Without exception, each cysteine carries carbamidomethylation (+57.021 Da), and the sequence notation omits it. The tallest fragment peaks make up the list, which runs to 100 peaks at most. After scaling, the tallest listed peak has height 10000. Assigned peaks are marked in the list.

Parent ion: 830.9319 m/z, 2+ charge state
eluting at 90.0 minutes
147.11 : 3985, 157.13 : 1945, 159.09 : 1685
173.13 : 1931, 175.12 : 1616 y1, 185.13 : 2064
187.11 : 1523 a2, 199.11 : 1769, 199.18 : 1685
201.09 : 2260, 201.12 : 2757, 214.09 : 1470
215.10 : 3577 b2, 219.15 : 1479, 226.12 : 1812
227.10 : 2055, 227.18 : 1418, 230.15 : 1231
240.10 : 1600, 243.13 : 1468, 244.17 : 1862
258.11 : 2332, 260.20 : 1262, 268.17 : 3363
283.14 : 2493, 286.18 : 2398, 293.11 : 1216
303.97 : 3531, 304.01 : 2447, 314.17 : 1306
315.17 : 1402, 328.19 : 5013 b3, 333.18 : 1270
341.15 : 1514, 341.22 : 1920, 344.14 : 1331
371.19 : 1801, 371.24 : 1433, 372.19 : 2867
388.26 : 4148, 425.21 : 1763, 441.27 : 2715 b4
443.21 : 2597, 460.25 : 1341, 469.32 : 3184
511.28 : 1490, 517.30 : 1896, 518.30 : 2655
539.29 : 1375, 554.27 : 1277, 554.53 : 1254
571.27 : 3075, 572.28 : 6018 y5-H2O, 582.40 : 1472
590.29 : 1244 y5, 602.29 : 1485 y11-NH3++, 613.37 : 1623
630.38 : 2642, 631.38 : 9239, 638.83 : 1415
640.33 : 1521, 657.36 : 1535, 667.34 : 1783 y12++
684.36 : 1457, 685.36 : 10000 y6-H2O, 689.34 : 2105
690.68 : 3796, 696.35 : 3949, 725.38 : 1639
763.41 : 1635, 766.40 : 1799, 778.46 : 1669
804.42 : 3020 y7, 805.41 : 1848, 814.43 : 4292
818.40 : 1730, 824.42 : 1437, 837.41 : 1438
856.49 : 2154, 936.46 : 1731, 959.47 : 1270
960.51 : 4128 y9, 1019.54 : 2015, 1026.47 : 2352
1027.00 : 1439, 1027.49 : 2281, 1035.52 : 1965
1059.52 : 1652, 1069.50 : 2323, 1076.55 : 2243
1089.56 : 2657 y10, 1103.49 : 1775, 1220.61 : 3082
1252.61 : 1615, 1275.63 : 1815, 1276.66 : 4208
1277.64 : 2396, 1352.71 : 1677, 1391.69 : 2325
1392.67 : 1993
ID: DVLLMEGVTLTQDAR, probability 99%
Chemical formula: C70H121N19O25S
Error: -0.6 ppm
Explained intensity: 19%
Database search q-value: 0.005
Protein match: procollagen-proline 3-dioxygenase (P3H3, A0AAA9T1J2)
Protein's organism: Bos taurus
Neutral mass: 1659.849 Da

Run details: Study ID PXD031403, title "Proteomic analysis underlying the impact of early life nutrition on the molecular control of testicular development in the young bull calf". Species of origin: Bos taurus. Sample conditions: material: testes parenchyma. The enzyme used for digestion was trypsin. The measurements used Q Exactive as the mass spectrometer and HCD for fragmentation.